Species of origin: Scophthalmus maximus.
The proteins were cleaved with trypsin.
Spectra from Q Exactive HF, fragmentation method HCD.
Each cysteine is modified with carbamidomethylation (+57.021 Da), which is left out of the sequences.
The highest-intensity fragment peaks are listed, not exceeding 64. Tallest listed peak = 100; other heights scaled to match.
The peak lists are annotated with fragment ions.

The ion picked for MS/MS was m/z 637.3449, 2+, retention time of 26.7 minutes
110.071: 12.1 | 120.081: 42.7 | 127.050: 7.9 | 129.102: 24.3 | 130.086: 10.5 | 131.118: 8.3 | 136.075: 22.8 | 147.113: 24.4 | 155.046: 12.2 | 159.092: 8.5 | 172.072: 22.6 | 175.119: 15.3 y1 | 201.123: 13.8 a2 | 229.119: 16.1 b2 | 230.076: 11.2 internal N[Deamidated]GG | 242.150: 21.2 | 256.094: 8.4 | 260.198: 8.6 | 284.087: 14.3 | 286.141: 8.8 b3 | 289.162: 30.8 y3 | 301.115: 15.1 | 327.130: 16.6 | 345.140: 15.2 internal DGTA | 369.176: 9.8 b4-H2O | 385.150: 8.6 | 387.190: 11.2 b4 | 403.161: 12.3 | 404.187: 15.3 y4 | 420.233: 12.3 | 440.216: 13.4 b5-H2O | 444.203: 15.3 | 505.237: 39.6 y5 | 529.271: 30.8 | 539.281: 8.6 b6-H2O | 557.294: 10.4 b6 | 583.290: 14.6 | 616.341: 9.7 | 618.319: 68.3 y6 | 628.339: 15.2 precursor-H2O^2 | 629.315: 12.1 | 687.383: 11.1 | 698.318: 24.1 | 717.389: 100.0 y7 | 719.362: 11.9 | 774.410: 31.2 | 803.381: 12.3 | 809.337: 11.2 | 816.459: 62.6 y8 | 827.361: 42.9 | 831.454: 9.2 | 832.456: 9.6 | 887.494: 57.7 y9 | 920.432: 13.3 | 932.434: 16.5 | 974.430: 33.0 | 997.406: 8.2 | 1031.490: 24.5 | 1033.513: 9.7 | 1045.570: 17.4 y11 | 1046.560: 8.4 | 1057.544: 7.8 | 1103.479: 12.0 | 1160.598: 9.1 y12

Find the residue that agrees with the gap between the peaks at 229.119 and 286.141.
Observed 57.022, residue mass 57.021, matched to glycine (G).

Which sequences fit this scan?
  LDGTAVVLTN[Deamidated]GGR, 99%

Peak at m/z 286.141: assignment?
m/z 286.141 corresponds to b3, i.e. the first 3 residues (LDG), charge 1+.